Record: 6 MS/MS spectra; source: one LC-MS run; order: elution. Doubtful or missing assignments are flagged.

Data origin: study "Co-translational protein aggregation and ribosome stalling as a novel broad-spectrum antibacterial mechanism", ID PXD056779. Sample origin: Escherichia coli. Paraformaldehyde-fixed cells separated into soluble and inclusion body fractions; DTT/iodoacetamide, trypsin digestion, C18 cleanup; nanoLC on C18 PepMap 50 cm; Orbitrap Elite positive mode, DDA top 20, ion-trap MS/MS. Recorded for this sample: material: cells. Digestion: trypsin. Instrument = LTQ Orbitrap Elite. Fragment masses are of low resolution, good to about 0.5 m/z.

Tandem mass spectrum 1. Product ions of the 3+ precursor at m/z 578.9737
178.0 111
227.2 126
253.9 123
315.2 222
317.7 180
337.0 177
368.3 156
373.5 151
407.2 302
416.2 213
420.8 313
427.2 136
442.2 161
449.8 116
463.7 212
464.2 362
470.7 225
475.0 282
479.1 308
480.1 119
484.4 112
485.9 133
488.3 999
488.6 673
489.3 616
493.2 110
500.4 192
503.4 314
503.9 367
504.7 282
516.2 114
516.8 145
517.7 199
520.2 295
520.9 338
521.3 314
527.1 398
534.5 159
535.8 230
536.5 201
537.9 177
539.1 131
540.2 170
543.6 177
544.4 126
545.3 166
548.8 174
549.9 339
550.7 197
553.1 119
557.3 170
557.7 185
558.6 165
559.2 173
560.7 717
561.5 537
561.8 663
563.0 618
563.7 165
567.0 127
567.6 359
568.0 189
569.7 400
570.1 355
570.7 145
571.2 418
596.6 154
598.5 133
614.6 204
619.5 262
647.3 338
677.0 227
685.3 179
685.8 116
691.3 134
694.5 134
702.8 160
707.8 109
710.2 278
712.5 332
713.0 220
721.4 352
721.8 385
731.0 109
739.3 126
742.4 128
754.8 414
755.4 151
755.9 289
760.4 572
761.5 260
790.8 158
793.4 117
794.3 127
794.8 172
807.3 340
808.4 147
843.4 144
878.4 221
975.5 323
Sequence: LLKEYLPASYHEGSK - 99%
Modifications: none | Formula: C80H123N19O24 | Monoisotopic mass: 1733.8988 Da | Source protein: Bifunctional aldehyde-alcohol dehydrogenase AdhE (adhE, P0A9Q8) | Neutral mass: 1733.899 Da
Peaks accounted for: 557.3 y5 | 807.3 y7 | 878.4 y8 | 975.5 y9 | 488.3 y9++ | 754.8 y13++ | 503.9 y13+++ | 227.2 b2 | 484.4 b4 | 647.3 b5 | 760.4 b6 | 794.8 b14++ | 742.4 b6-H2O or b13-H2O++ | 761.5 b6 isotope | 808.4 y7 isotope

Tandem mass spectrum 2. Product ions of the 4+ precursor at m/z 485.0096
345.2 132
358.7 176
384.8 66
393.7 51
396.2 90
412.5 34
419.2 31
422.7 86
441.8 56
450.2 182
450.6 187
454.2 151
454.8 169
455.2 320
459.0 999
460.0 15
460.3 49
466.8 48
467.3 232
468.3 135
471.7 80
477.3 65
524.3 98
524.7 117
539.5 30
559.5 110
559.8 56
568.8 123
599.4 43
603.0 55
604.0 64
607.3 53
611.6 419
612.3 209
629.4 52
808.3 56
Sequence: unassigned
Neutral mass: 1936.009 Da

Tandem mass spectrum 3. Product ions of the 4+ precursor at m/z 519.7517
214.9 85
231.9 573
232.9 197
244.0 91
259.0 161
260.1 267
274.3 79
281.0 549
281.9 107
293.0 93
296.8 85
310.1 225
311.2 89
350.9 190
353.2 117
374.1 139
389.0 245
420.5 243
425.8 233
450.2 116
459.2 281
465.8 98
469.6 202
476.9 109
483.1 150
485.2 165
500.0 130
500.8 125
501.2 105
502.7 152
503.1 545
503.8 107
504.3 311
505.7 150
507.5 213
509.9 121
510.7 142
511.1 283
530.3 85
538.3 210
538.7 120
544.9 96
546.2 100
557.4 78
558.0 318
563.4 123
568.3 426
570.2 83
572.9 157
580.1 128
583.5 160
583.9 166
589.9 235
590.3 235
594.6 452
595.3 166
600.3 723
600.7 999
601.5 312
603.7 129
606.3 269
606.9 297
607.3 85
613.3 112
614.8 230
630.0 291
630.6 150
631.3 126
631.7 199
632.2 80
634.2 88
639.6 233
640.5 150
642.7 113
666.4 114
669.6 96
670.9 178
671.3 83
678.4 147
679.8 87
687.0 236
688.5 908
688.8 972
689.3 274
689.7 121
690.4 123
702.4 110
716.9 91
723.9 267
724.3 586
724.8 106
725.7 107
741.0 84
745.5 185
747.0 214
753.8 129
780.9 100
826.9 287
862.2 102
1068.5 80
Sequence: C(+57.02)VEQLANWHKELEEYK - 99%
Modifications: carbamidomethylation on C1 | Formula: C92H138N24O29S | Monoisotopic mass: 2074.9782 Da | Source protein: Alpha-galactosidase (melA, P06720) | Neutral mass: 2074.978 Da
Peaks accounted for: 310.1 y2 | 568.3 y4 | 538.3 y8++ | 631.3 y9++ | 688.8 y10++ | 724.3 y11++ | 260.1 b2 | 389.0 b3 | 557.4 y13-H2O+++ | 231.9 a2

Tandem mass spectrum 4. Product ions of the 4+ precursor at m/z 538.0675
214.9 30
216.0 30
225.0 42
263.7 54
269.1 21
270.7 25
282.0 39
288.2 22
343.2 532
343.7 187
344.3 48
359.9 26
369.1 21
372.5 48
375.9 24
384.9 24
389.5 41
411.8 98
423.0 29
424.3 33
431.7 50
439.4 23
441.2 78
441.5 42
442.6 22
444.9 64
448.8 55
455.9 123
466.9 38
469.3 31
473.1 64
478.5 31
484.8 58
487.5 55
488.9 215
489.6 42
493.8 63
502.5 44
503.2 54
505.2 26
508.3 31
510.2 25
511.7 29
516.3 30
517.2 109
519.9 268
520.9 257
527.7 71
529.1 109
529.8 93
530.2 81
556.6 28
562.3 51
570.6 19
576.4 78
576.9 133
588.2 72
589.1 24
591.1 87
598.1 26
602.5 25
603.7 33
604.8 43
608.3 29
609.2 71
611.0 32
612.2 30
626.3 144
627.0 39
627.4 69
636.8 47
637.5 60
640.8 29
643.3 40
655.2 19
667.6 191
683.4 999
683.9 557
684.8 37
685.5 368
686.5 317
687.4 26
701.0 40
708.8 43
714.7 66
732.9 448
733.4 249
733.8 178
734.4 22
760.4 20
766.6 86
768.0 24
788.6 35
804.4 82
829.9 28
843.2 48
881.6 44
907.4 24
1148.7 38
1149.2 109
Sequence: RLGVASHFGLLVDVPTIGVAK - 99%
Modifications: none | Formula: C99H165N27O26 | Monoisotopic mass: 2148.2419 Da | Source protein: Endonuclease V (nfi, P68741) | Neutral mass: 2148.241 Da
Peaks accounted for: 685.5 y7 | 343.2 y7++ | 519.9 b10++ | 626.3 b12++ | 683.4 b13++ | 732.9 b14++ | 766.6 y8-H2O

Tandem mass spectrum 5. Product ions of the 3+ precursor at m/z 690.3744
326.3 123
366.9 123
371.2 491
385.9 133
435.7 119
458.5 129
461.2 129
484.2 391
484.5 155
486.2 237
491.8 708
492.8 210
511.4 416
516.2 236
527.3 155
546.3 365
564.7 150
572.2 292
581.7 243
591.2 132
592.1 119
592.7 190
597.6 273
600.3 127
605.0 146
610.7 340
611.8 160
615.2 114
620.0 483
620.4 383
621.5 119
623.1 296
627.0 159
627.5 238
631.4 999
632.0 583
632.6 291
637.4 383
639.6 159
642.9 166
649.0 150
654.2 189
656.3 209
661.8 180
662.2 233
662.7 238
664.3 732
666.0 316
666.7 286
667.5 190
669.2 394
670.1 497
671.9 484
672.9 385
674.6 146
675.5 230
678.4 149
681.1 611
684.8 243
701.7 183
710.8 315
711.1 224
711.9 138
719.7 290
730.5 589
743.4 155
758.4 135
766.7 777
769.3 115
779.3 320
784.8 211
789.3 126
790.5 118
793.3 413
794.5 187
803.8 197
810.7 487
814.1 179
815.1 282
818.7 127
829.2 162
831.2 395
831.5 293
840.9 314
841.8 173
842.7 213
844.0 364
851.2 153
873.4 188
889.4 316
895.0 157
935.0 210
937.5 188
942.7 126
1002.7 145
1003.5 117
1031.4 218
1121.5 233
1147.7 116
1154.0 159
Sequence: ADLYDKVSQAFTVFLPVR - 90%
Modifications: none | Formula: C97H149N23O27 | Monoisotopic mass: 2068.0993 Da | Source protein: GMP synthase [glutamine-hydrolyzing] (guaA, P64295) | Neutral mass: 2068.101 Da
Peaks accounted for: 371.2 y3 | 484.2 y4 | 631.4 y5 | 730.5 y6 | 831.5 y7 | 803.8 y14++ | 546.3 b10++ | 620.0 b11++ | 670.1 b12++ | 793.3 b14++

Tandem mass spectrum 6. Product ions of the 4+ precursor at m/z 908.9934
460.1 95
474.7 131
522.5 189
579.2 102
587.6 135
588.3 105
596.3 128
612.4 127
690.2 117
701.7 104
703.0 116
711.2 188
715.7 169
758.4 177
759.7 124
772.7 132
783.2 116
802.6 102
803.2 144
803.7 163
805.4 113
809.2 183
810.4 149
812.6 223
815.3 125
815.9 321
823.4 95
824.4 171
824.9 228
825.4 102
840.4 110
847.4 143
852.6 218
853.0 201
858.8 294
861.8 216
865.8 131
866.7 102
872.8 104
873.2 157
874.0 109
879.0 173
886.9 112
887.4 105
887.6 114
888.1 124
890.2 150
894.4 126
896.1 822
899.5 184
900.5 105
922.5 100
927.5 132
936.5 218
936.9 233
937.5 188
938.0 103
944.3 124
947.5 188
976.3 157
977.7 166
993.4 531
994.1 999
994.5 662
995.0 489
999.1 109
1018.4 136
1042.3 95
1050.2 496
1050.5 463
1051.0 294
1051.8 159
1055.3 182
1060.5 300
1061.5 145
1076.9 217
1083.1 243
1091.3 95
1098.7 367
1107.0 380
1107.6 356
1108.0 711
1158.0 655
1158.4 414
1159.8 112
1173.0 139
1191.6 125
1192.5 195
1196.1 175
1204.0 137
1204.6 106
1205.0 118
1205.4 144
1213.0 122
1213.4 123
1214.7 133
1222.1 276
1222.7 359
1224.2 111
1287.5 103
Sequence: VGTLPSHLAALMQTNINVQTLLTEAILTENRDR - 90%
Modifications: none | Formula: C156H266N46O51S | Monoisotopic mass: 3631.9356 Da | Source protein: Alpha-galactosidase (melA, P06720) | Neutral mass: 3631.944 Da
Peaks accounted for: 936.5 y16++ | 993.4 y17++ | 1050.2 y18++ | 1107.0 y19++ | 1158.0 y20++ | 1287.5 y22++ | 805.4 b8 | 947.5 b10 | 1060.5 b11 | 1191.6 b12 | 1061.5 b11 isotope